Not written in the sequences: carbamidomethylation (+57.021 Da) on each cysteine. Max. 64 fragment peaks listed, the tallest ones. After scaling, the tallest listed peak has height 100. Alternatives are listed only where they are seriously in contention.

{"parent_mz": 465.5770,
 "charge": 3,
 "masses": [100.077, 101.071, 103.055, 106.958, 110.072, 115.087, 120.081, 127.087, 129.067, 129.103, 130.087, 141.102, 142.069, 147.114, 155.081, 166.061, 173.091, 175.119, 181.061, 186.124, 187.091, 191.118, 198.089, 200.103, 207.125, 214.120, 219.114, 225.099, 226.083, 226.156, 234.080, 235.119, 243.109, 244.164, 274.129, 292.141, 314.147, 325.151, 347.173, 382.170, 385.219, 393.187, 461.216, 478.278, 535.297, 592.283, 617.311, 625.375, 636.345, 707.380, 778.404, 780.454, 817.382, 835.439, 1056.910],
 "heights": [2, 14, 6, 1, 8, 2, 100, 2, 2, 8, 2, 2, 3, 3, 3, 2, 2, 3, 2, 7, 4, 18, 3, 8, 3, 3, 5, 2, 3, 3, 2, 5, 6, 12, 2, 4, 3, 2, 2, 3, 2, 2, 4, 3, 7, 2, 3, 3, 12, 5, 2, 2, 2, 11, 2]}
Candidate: FAQNVGAATGPHPK (high, 99%)
Formula: C62H95N19O18
Monoisotopic mass: 1393.7102 Da
Precursor mass error: -0.8 ppm
Matched intensity: 83%
Bonds covered: 12 of 13
Measured neutral mass: 1393.709 Da
Residues whose order the peaks leave open: F1-A2
Fragment matches:
101.07 → imm. Q
110.07 → imm. H
120.08 → imm. F
127.09 → GP-CO internal
129.07 → GA internal
129.10 → y1-H2O
130.09 → y1-NH3
147.11 → y1
155.08 → GP internal
173.09 → AT internal
186.12 → NV-CO internal
191.12 → y3^2
200.10 → AQ internal
207.13 → PH-CO internal
214.12 → NV internal
219.11 → b2
226.16 → y2-H2O
235.12 → PH internal
243.11 → QN internal
244.16 → y2
292.14 → GPH internal
314.15 → AQN internal
347.17 → b3
393.19 → TGPH internal
461.22 → b4
478.28 → y4
535.30 → y5
617.31 → b6
636.35 → y6
707.38 → y7
835.44 → y9

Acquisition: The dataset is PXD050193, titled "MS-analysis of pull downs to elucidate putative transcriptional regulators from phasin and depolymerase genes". Sampled organism(s): Cupriavidus necator H16. The sample: strain: Re2058/pCB113 (derived from H16); material: promoter pull-down eluate from crude protein extract; medium: mineral salts medium with canola oil and urea; treatment: promoter DNA pull-down. Enzymatic digestion was performed using trypsin. Data were collected on Q Exactive HF. Fragments with a clear isotope pattern were recalculated as singly charged ions.